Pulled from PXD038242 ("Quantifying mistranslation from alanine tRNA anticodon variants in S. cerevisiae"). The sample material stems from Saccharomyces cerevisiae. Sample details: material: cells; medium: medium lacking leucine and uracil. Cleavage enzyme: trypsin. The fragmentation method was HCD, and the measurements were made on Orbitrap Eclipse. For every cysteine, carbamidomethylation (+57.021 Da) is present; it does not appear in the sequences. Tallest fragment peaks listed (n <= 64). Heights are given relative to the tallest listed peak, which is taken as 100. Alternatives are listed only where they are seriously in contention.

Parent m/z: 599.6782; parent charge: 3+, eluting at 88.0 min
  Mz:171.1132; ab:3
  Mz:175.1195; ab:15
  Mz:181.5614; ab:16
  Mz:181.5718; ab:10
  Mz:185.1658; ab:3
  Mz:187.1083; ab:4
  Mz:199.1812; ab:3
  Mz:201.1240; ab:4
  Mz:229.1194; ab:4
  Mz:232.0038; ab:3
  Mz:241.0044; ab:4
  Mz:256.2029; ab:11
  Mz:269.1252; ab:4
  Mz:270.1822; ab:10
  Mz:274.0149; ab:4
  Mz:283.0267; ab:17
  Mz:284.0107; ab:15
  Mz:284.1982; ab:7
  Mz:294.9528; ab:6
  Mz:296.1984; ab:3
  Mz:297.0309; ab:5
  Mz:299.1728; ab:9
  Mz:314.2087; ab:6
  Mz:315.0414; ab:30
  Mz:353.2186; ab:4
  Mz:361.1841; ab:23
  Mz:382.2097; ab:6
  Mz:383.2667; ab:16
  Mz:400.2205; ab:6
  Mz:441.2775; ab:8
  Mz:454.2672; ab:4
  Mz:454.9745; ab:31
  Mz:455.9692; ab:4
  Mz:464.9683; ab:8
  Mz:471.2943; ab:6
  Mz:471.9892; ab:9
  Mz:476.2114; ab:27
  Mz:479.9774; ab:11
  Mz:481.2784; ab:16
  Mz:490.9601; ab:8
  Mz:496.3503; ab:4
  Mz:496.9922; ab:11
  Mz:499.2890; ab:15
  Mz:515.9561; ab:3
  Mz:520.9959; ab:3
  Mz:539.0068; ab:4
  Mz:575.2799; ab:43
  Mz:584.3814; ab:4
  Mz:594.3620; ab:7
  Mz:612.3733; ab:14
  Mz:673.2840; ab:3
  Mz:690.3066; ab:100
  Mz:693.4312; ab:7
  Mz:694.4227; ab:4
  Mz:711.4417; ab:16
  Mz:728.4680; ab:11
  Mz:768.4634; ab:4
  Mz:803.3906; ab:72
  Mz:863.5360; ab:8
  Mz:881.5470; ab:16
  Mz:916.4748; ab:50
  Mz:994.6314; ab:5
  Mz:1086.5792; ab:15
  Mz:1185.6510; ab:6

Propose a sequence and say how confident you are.
LGQTVIVK[Acetyl]LLDVDADR, probability 99%

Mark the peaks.
mz,ion
690.3066,y6
803.3906,y7
916.4748,y8
575.2799,y5
476.2114,y4
361.1841,y3
881.5470,b8
383.2667,internal IVK[Acetyl]
711.4417,b7
481.2784,b5-H2O
175.1195,y1
1086.5792,y9
499.2890,b5
612.3733,b6
256.2029,internal K[Acetyl]L-CO
270.1822,internal VK[Acetyl]
299.1728,b3
863.5360,b8-H2O
441.2775,b8^2
284.1982,internal K[Acetyl]L
594.3620,b6-H2O
693.4312,b7-H2O
382.2097,b4-H2O
400.2205,b4
314.2087,internal TVI
1185.6510,y10
471.2943,a5
994.6314,b9
201.1240,internal TV
496.3503,internal IVK[Acetyl]L
229.1194,internal LD
584.3814,a6
673.2840,y6-NH3
296.1984,internal TVI-H2O
171.1132,b2